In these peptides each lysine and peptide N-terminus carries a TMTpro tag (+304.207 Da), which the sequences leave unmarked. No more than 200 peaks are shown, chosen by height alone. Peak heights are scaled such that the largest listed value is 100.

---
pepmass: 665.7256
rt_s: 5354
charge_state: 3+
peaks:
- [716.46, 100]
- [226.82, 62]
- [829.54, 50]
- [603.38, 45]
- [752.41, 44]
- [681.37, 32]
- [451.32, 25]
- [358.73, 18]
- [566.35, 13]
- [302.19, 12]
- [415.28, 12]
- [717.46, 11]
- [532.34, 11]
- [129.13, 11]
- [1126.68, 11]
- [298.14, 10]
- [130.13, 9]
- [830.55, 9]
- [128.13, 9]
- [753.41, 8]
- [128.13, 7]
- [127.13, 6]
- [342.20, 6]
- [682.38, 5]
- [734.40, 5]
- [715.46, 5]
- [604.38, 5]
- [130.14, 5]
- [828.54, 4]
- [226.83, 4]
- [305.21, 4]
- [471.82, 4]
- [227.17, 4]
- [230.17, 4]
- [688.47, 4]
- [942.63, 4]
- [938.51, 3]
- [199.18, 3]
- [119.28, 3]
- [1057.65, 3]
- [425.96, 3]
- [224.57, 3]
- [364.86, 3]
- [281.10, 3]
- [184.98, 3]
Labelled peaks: y1 +K at 451.32, y2 +D at 566.35, y3 +N(+0.98) at 681.37, y4 +A at 752.41, y6 +SV at 938.51, b2 +NL at 532.34, b3 +A at 603.38, b4 +L at 716.46, b5 +L at 829.54, b6 +L at 942.63, b7 +D at 1057.65, y4-H2O at 734.40, b8-H2O at 1126.68, a4 at 688.47, LL-CO internal at 199.18, LL internal at 227.17, LLD internal at 342.20, cleaved tag at 305.21, tag reporter at 127.13, tag reporter at 128.13, tag reporter at 128.13, tag reporter at 129.13, tag reporter at 130.13, tag reporter at 130.14, b3+i at 604.38, y3+i at 682.38, b4+i at 717.46, y4+i at 753.41, b5+i at 830.55
Likeliest peptide: NLALLLDSVAN(+0.98)DK
How sure: 99%
Other candidates: none
Precursor error: +0.2 ppm
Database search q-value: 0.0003
Observed mass: 1994.155 Da

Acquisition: The enzyme used for digestion was trypsin. Measured on Orbitrap Fusion Lumos.